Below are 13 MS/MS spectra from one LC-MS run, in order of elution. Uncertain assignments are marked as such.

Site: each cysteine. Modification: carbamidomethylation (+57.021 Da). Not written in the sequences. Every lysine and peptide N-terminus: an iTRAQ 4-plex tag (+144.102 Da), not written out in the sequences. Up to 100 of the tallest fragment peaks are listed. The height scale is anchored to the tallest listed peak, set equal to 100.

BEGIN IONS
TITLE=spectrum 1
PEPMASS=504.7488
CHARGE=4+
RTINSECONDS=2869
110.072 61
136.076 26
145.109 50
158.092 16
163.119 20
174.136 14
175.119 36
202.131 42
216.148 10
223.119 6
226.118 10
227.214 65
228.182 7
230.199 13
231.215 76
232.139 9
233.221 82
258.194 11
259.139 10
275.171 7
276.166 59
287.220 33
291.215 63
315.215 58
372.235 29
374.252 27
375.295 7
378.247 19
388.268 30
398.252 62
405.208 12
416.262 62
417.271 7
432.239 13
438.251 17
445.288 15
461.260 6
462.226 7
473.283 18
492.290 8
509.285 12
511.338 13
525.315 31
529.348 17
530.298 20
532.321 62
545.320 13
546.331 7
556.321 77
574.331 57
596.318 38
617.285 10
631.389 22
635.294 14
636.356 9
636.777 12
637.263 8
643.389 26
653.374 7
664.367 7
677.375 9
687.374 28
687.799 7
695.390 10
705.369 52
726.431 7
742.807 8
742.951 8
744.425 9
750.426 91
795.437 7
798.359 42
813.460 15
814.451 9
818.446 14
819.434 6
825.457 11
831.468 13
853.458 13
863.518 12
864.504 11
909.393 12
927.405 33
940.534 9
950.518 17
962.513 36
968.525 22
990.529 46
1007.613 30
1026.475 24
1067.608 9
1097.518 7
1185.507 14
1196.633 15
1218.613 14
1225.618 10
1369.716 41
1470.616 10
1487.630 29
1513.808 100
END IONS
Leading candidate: GITINTSHVEYETETR, carrying a sodium ion in place of a proton (+21.982 Da) at an undetermined site
Estimated probability: 0.90
Other candidates: none
Neutral mass: 2014.966 Da
Assigned peaks: 175.12 = y1, 276.17 = y2, 405.21 = y3, 635.29 = y5, 798.36 = y6, 1185.51 = y9, 636.78 = y10^2+, 1487.63 = y12, 202.13 = b1, 315.22 = b2, 416.26 = b3, 529.35 = b4, 643.39 = b5, 831.47 = b7, 968.53 = b8, 1067.61 = b9, 1218.61 = b10, 158.09 = y1-NH3, 259.14 = y2-NH3, 617.29 = y5-H2O, 1470.62 = y12-NH3, 398.25 = b3-H2O, 511.34 = b4-H2O, 726.43 = b6-H2O, 813.46 = b7-H2O, 814.45 = b7-NH3, 950.52 = b8-H2O, 174.14 = a1, 287.22 = a2, 388.27 = a3, 940.53 = a8, 110.07 = imm H, 136.08 = imm Y, 145.11 = cleaved tag

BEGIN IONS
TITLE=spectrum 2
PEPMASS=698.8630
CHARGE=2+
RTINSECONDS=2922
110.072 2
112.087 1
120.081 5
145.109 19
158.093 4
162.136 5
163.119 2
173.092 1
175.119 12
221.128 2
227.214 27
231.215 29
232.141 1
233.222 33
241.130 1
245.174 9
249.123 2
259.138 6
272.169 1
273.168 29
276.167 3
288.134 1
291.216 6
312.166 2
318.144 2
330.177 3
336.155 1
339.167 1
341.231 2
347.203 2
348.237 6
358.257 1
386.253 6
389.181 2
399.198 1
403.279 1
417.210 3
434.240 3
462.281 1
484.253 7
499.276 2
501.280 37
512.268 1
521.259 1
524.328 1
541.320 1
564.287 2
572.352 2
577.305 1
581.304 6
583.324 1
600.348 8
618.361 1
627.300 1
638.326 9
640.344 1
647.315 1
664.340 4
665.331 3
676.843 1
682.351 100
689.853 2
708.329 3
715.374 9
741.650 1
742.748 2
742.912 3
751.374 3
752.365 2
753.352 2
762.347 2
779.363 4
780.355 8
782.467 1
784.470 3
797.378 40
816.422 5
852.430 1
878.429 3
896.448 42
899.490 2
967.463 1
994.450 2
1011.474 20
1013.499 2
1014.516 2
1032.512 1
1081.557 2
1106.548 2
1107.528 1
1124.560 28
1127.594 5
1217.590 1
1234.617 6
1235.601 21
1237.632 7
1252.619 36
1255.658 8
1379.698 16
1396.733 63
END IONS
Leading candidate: QIDVN(+0.98)TFSATR
Estimated probability: 0.99
Other candidates: none
Error: -0.1 ppm
Cleavages seen: 10 of 10
Neutral mass: 1395.711 Da
Assigned peaks: 175.12 = y1, 276.17 = y2, 347.20 = y3, 434.24 = y4, 581.30 = y5, 682.35 = y6, 797.38 = y7, 896.45 = y8, 1011.47 = y9, 1124.56 = y10, 273.17 = b1, 386.25 = b2, 501.28 = b3, 600.35 = b4, 715.37 = b5, 816.42 = b6, 158.09 = y1-NH3, 259.14 = y2-NH3, 330.18 = y3-NH3, 417.21 = y4-NH3, 664.34 = y6-H2O, 665.33 = y6-NH3, 779.36 = y7-H2O, 780.36 = y7-NH3, 878.43 = y8-H2O, 994.45 = y9-NH3, 1106.55 = y10-H2O, 1107.53 = y10-NH3, 484.25 = b3-NH3, 583.32 = b4-NH3, 1032.51 = b8-H2O, 245.17 = a1, 358.26 = a2, 572.35 = a4, 689.85 = prec-H2O^2+, 173.09 = internal AT, 221.13 = internal TF-CO, 249.12 = internal TF, 318.14 = internal TFS-H2O, 336.16 = internal TFS, 112.09 = imm R-NH3, 120.08 = imm F, 145.11 = cleaved tag

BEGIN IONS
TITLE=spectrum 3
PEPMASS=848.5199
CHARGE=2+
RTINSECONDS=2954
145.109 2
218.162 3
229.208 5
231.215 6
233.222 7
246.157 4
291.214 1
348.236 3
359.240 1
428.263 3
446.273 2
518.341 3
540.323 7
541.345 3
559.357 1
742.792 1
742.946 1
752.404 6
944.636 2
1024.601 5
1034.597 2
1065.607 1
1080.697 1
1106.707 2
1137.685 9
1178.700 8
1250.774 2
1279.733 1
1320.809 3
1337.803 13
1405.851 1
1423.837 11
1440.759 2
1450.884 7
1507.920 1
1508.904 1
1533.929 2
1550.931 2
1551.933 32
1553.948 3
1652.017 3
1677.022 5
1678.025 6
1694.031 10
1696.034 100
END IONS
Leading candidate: TISIIKPDAVGK with a sodium ion in place of a proton (+21.982 Da) (unlocalised)
Estimated probability: 0.90
Other candidates: none
Neutral mass: 1695.025 Da
Assigned peaks: 291.21 = y1, 348.24 = y2, 518.34 = y4, 752.40 = y6, 1024.60 = y7, 1137.69 = y8, 1250.77 = y9, 1337.80 = y10, 1450.88 = y11, 246.16 = b1, 359.24 = b2, 446.27 = b3, 559.36 = b4, 944.64 = b6, 1178.70 = b8, 428.26 = b3-H2O, 541.35 = b4-H2O, 218.16 = a1, 1696.03 = prec, 145.11 = cleaved tag

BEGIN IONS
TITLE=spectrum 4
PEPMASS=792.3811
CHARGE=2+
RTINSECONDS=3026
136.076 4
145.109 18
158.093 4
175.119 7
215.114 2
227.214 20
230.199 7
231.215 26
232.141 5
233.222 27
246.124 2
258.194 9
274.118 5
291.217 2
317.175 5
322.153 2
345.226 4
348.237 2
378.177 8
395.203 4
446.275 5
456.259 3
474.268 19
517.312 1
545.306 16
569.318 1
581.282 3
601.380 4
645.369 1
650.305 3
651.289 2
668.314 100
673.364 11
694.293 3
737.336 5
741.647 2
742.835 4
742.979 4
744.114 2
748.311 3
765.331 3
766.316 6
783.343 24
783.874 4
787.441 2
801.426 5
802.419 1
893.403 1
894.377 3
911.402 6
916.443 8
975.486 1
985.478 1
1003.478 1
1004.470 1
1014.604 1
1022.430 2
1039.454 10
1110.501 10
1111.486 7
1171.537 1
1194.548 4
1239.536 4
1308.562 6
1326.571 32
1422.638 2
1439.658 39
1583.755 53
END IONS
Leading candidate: LSEAQQN(+0.98)SWYGR
Estimated probability: 0.99
Other candidates: none
Error: -1.3 ppm
Cleavages seen: 11 of 11
Neutral mass: 1582.748 Da
Assigned peaks: 175.12 = y1, 232.14 = y2, 395.20 = y3, 581.28 = y4, 668.31 = y5, 783.34 = y6, 911.40 = y7, 1039.45 = y8, 1110.50 = y9, 1239.54 = y10, 1326.57 = y11, 258.19 = b1, 345.23 = b2, 474.27 = b3, 545.31 = b4, 673.36 = b5, 801.43 = b6, 916.44 = b7, 1003.48 = b8, 158.09 = y1-NH3, 215.11 = y2-NH3, 378.18 = y3-NH3, 650.31 = y5-H2O, 651.29 = y5-NH3, 765.33 = y6-H2O, 766.32 = y6-NH3, 894.38 = y7-NH3, 1022.43 = y8-NH3, 1308.56 = y11-H2O, 456.26 = b3-H2O, 985.48 = b8-H2O, 230.20 = a1, 446.28 = a3, 517.31 = a4, 645.37 = a5, 975.49 = a8, 783.87 = prec-NH3^2+, 1583.76 = prec, 246.12 = internal SW-CO, 274.12 = internal SW, 136.08 = imm Y, 145.11 = cleaved tag

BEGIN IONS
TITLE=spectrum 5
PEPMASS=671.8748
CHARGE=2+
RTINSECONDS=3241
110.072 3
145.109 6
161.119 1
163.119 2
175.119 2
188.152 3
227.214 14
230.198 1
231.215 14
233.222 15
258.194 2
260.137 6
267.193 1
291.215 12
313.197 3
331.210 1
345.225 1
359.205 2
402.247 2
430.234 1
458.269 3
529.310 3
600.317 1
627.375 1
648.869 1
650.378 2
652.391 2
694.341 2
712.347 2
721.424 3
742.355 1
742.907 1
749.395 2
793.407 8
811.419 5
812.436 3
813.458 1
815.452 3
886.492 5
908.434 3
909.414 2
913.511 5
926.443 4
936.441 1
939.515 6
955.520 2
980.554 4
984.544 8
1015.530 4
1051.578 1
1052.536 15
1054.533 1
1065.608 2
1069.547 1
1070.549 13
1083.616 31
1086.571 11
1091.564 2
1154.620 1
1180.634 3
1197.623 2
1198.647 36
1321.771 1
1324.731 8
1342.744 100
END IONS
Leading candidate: DVATSLIADK, carrying a sodium ion in place of a proton (+21.982 Da) at an undetermined site
Estimated probability: 0.40
Other candidates: none
Neutral mass: 1341.735 Da
Assigned peaks: 291.22 = y1, 913.51 = y7, 984.54 = y8, 1083.62 = y9, 260.14 = b1, 359.21 = b2, 1052.54 = b9, 1065.61 = y9-H2O, 600.32 = b5-H2O, 331.21 = a2, 402.25 = a3, 1342.74 = prec, 145.11 = cleaved tag

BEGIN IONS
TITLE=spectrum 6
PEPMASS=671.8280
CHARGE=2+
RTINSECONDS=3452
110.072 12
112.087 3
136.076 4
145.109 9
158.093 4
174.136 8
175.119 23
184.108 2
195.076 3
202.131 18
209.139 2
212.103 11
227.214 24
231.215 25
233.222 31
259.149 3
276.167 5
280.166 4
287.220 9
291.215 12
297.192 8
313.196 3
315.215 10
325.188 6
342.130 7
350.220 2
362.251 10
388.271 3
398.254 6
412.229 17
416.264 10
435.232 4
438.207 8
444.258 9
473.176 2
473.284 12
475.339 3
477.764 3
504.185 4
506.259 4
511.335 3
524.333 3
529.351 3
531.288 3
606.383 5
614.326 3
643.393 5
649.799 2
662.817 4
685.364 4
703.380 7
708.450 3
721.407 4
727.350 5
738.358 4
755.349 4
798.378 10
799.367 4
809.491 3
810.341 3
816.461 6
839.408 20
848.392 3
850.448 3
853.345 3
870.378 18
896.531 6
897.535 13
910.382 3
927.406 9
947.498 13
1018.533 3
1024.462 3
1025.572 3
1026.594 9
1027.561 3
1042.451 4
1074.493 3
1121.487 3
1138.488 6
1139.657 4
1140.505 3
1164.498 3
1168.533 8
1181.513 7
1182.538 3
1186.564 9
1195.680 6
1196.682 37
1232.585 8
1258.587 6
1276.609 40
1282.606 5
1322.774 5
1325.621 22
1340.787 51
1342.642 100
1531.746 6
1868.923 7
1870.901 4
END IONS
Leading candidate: NTIMEDIANR plus a sodium ion in place of a proton (+21.982 Da), site not determined
Estimated probability: 0.30
Other candidates: none
Neutral mass: 1341.641 Da
Assigned peaks: 175.12 = y1, 259.15 = b1, 473.28 = b3, 755.35 = b5, 870.38 = b6, 1168.53 = b9, 158.09 = y1-NH3, 853.35 = b6-NH3, 727.35 = a5, 662.82 = prec-H2O^2+, 1342.64 = prec, 112.09 = imm R-NH3, 145.11 = cleaved tag

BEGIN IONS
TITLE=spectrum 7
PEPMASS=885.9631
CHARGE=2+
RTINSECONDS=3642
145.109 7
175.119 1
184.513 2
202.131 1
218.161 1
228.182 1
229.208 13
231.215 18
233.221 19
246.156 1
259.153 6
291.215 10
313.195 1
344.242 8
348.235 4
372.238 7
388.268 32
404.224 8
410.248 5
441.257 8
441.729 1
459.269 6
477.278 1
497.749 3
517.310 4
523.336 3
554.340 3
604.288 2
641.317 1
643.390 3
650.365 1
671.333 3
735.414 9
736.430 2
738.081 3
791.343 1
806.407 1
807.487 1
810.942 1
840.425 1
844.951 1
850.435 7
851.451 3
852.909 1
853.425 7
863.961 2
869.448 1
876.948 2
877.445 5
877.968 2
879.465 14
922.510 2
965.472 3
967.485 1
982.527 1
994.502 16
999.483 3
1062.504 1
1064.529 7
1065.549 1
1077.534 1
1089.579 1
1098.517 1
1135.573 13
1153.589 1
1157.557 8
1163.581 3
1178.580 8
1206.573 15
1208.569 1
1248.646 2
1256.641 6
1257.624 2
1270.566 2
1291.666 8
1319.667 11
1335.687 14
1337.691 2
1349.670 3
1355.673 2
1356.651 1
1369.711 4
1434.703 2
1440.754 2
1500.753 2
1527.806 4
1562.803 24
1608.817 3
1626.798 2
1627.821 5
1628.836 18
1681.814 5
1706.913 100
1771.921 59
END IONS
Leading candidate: GGISIAVDDM(+15.99)EIPK with a sodium ion in place of a proton (+21.982 Da); the site is not settled
Estimated probability: 0.90
Other candidates: none
Neutral mass: 1769.912 Da
Assigned peaks: 291.22 = y1, 388.27 = y2, 202.13 = b1, 259.15 = b2, 372.24 = b3, 459.27 = b4, 643.39 = b6, 879.47 = b8, 994.50 = b9, 1270.57 = b11, 965.47 = y7-CH4SO, 1135.57 = y9-CH4SO, 1335.69 = y11-CH4SO, 441.26 = b4-H2O, 554.34 = b5-H2O, 1077.53 = b10-CH4SO, 1206.57 = b11-CH4SO, 1319.67 = b12-CH4SO, 344.24 = a3, 877.45 = prec-NH3^2+, 145.11 = cleaved tag

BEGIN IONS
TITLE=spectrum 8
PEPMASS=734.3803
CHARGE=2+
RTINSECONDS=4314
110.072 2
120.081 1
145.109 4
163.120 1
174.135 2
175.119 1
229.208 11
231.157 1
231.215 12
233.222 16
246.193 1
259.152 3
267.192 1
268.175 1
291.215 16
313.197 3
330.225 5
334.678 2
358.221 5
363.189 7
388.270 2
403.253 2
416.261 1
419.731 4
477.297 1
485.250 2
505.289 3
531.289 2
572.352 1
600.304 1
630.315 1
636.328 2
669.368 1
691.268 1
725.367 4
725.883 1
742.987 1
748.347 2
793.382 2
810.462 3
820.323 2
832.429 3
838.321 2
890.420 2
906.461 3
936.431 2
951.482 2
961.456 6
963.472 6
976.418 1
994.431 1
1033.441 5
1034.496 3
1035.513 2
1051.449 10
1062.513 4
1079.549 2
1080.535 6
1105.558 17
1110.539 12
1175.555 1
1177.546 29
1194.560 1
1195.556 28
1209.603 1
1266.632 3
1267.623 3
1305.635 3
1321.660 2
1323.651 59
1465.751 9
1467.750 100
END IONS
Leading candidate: GGVFMYLQDK and a sodium ion in place of a proton (+21.982 Da), position not fixed by the fragments
Estimated probability: 0.90
Other candidates: none
Neutral mass: 1466.746 Da
Assigned peaks: 291.22 = y1, 669.37 = y4, 832.43 = y5, 963.47 = y6, 1110.54 = y7, 1209.60 = y8, 1266.63 = y9, 259.15 = b2, 358.22 = b3, 505.29 = b4, 636.33 = b5, 1177.55 = b9, 174.14 = a1, 231.16 = a2, 330.23 = a3, 477.30 = a4, 725.37 = prec-H2O^2+, 1467.75 = prec, 120.08 = imm F, 145.11 = cleaved tag

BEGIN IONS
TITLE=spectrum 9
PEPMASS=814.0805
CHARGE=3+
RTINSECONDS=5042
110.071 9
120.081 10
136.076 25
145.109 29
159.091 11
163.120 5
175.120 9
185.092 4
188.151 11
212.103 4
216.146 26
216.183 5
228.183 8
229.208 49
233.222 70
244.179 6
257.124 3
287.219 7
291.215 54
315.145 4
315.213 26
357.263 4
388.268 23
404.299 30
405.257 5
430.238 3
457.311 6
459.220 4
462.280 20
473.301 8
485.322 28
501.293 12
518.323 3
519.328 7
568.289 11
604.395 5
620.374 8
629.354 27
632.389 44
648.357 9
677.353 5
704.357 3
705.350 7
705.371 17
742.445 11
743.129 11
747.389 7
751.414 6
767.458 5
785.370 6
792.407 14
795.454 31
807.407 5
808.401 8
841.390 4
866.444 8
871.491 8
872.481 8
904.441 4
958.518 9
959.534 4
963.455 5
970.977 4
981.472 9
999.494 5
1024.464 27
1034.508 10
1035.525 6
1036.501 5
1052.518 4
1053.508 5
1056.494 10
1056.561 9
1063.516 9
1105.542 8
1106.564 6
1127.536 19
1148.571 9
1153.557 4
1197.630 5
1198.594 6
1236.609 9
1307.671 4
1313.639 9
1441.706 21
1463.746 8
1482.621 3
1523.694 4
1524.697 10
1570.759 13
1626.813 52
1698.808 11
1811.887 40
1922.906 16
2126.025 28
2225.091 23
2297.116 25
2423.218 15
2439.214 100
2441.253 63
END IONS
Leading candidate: unidentified
Neutral mass: 2439.220 Da

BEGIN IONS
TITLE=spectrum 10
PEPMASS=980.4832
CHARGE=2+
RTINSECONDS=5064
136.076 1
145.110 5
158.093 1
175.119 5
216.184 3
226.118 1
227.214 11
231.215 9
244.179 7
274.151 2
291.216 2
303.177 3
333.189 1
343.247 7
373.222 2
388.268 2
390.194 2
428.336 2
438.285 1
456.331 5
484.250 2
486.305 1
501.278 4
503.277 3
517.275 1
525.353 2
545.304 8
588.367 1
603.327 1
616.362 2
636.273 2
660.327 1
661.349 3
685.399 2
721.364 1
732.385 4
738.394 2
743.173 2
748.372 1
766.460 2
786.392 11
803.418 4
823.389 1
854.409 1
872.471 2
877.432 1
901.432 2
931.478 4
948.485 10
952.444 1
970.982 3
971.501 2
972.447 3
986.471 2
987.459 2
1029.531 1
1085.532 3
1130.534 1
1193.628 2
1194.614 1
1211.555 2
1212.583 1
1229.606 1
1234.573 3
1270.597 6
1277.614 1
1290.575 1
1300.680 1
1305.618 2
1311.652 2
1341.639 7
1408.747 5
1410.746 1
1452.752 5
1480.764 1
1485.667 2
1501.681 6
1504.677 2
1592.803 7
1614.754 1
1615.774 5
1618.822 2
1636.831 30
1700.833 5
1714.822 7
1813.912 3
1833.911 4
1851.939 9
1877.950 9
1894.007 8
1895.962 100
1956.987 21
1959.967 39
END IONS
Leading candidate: DTSMGLTPLEGLVM(+15.99)GTR with a sodium ion in place of a proton (+21.982 Da); the site is not settled
Estimated probability: 0.25
Other candidates: none
Neutral mass: 1958.952 Da
Assigned peaks: 175.12 = y1, 333.19 = y3, 1700.83 = y16, 636.27 = b5, 1211.56 = b10, 1480.76 = b13, 158.09 = y1-NH3, 685.40 = y7-CH4SO, 732.39 = y7-NH3, 748.37 = y14-NH3^2+, 1636.83 = y16-CH4SO, 1452.75 = a13, 948.49 = prec-CH4SO^2+, 1959.97 = prec, 145.11 = cleaved tag

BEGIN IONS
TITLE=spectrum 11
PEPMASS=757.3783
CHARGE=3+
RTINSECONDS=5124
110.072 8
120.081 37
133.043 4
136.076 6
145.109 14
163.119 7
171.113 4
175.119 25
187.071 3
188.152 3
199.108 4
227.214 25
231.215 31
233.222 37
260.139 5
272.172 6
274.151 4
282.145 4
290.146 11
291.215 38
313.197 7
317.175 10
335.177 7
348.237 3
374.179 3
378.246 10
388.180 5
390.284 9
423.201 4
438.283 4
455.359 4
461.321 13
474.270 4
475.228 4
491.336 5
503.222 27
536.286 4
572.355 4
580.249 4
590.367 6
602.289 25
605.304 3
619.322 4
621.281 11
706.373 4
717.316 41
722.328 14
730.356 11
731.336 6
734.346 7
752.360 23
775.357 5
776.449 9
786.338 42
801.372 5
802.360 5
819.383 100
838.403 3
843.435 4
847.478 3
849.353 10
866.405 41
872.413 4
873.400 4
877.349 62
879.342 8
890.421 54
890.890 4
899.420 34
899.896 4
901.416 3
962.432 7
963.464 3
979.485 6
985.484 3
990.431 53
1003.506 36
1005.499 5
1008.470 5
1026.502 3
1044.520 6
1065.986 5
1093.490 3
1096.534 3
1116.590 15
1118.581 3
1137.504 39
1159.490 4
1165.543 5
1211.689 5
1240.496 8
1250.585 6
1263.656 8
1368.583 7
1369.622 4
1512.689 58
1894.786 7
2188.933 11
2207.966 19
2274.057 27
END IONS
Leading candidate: ELSYN(+0.98)NIADADAAWEAVK with an M+1 precursor
Estimated probability: 0.70
Other candidates: none
Neutral mass: 2269.113 Da (M+1 peak)
Assigned peaks: 291.22 = y1, 390.28 = y2, 461.32 = y3, 590.37 = y4, 776.45 = y5, 847.48 = y6, 274.15 = b1, 474.27 = b3, 752.36 = b5, 866.41 = b6, 979.49 = b7, 1165.54 = b9, 572.36 = y4-H2O, 619.32 = b4-H2O, 734.35 = b5-H2O, 838.40 = a6, 136.08 = imm Y, 145.11 = cleaved tag

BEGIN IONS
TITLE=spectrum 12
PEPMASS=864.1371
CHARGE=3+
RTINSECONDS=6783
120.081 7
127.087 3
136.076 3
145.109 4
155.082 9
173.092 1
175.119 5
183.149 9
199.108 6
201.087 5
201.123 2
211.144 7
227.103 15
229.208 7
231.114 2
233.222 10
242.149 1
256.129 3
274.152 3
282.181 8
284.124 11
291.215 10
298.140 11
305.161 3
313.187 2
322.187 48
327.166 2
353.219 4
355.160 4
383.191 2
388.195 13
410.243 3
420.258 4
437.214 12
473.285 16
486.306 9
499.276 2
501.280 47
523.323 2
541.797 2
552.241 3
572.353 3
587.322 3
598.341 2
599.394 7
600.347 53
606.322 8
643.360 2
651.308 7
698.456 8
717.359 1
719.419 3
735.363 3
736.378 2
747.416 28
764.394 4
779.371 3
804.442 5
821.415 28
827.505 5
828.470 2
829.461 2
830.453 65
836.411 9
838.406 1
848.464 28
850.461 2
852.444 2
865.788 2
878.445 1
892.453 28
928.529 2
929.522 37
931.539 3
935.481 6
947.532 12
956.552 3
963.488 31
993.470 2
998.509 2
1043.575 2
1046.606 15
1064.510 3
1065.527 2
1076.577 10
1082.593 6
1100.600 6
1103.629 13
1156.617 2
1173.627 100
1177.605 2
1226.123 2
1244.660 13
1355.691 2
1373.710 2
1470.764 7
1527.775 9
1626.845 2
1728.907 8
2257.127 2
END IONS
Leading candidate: unidentified
Neutral mass: 2589.389 Da

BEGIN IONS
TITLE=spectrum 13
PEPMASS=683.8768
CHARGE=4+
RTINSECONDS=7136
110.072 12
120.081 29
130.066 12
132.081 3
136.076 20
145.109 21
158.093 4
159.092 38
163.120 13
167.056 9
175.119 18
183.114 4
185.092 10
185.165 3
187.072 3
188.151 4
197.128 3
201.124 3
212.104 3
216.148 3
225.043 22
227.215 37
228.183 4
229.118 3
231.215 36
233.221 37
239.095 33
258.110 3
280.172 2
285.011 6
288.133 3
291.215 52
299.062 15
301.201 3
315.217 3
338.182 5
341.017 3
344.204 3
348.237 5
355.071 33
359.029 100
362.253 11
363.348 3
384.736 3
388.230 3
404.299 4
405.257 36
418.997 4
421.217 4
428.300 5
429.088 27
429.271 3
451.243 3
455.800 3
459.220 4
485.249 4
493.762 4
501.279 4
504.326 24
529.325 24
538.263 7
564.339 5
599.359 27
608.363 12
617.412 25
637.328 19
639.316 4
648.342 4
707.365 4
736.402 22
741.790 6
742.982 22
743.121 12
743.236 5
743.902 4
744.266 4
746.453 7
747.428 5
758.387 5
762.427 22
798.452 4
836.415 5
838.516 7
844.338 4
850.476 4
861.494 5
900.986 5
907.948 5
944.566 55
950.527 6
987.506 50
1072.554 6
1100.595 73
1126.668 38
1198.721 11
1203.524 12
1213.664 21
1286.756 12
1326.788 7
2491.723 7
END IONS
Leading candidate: RLN(+0.98)NDTQLIITTTGNWELVNK
Estimated probability: 0.85
Other candidates: RLNN(+0.98)DTQLIITTTGNWELVNK - 0.10
Positional isomers that this scan does not fully resolve.
Error: +1.2 ppm
Cleavages seen: 11 of 20
Neutral mass: 2731.478 Da
Assigned peaks for the leading candidate: 291.22 = y1, 405.26 = y2, 504.33 = y3, 617.41 = y4, 746.45 = y5, 529.33 = b3, 758.39 = b5, 987.51 = b7, 1100.60 = b8, 1213.66 = b9, 900.99 = b15^2+, 388.23 = y2-NH3, 421.22 = b6-H2O^2+, 485.25 = b7-H2O^2+, 429.27 = internal IITT, 159.09 = imm W, 145.11 = cleaved tag

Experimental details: Sample: Neisseria gonorrhoeae. Sample details: material: cells; medium: GC agar; time: 20 h growth; extract: whole-cell lysate, tryptic peptides; itraq channels: reference strain ATCC 49226 (114) and three cephalosporin-resistant clinical isolates (115, 116, 117). Protease for the digest: trypsin. The measurements were made on Q Exactive.